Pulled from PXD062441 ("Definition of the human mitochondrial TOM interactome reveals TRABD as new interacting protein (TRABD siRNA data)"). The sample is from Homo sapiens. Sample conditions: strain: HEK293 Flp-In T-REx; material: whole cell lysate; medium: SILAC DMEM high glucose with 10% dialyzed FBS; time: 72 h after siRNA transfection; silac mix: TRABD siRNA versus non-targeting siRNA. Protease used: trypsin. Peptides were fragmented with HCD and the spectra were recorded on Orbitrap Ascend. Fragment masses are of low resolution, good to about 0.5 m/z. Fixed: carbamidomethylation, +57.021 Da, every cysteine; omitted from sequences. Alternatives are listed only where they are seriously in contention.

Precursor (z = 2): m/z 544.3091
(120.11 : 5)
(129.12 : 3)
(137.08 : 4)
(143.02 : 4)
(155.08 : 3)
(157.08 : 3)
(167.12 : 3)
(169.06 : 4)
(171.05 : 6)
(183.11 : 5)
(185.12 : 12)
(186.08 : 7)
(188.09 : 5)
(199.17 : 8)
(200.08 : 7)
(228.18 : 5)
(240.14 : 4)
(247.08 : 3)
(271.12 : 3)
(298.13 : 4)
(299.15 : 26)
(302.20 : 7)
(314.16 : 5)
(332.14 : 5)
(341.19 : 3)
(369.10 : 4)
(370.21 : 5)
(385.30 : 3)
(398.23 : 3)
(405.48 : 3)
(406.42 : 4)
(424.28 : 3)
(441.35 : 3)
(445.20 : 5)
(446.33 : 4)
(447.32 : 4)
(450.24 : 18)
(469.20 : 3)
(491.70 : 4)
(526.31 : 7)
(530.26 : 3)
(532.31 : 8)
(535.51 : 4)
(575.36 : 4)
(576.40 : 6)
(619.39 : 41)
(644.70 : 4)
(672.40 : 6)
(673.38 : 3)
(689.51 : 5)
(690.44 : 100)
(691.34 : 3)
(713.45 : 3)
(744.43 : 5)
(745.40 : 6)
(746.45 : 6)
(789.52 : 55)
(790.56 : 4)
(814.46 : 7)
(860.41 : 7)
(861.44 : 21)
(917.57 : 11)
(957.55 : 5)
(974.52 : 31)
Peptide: LGQVASSLFR[Label:13C(6)15N(4)]
How sure: very high, 99%
Mods: a heavy SILAC label on R10; Elemental formula: C42[13C]6H80N10[15N]4O14; Theoretical neutral mass: 1086.6061 Da; Error: -2.3 ppm; Matched intensity: 65%; Cleavages seen: 9 of 9; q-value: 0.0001; Protein: RNA-binding protein 34 (RBM34, P42696); Location: 35-44; Protein's organism: Homo sapiens; Order not shown by the fragments: none
Peaks accounted for: imm. F 120.11 | a2+ 143.02 | y1-H2O+ 167.12 | b2+ 171.05 | y1+ 185.12 | a3+ 271.12 | b3+ 299.15 | y2-H2O+ 314.16 | y2+ 332.14 | a4+ 370.21 | b4+ 398.23 | y3+ 445.20 | y8-H2O++ 450.24 | b5+ 469.20 | y4+ 532.31 | y5+ 619.39 | y6-H2O+ 672.40 | y6+ 690.44 | y6+ M+1 691.34 | y7+ 789.52 | y7+ M+1 790.56 | y8+ 917.57 | y9-NH3+ 957.55 | y9+ 974.52